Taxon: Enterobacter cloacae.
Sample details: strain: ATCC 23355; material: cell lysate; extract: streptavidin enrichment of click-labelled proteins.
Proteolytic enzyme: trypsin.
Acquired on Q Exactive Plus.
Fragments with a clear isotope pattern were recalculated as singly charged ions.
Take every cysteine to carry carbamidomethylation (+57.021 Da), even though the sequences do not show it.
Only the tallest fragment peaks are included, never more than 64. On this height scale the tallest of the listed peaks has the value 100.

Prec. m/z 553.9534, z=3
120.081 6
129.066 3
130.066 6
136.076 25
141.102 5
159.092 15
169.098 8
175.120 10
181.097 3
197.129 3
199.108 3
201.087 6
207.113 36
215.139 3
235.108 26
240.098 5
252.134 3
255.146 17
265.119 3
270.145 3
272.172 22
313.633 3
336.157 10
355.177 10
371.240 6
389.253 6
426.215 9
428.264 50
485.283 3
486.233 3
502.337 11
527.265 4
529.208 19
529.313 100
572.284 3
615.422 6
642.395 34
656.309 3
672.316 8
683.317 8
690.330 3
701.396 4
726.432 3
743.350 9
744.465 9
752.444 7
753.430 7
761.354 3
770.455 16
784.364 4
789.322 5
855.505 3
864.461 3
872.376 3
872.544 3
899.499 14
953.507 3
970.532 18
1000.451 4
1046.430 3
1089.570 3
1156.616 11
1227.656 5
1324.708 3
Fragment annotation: 175.120 = y1 +R, 272.172 = y2 +P, 371.240 = y3 +V, 428.264 = y4 +G, 529.313 = y5 +T, 642.395 = y6 +I, 770.455 = y7 +Q, 899.499 = y8 +E, 970.532 = y9 +A, 1156.616 = y10 +W, 1227.656 = y11 +A, 1324.708 = y12 +P, 235.108 = b2 +AY, 336.157 = b3 +T, 690.330 = b6 +PAW, 255.146 = y2-NH3, 752.444 = y7-H2O, 753.430 = y7-NH3, 953.507 = y9-NH3, 486.233 = b5-H2O, 672.316 = b6-H2O, 743.350 = b7-H2O, 1000.451 = b9-H2O, 207.113 = a2, 141.102 = internal PA-CO, 169.098 = internal PA, 181.097 = internal TP-H2O, 197.129 = internal VP, 199.108 = internal TP, 201.087 = internal AE, 215.139 = internal IT, 252.134 = internal TPA-H2O, 265.119 = internal YT, 270.145 = internal TPA, 355.177 = internal PAW, 426.215 = internal PAWA, 683.317 = internal PAWAEQ, 136.076 = Y immonium, 159.092 = W immonium
Candidate: AYTPAWAEQITGVPR 0.99
Mods: none
Formula: C76H114N20O22
Calculated monoisotopic mass: 1658.8417 Da
Mass error: -2.0 ppm
Matched intensity: 81%
Cleavages seen: 13 of 14
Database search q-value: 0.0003
Order taken from the database: A1-Y2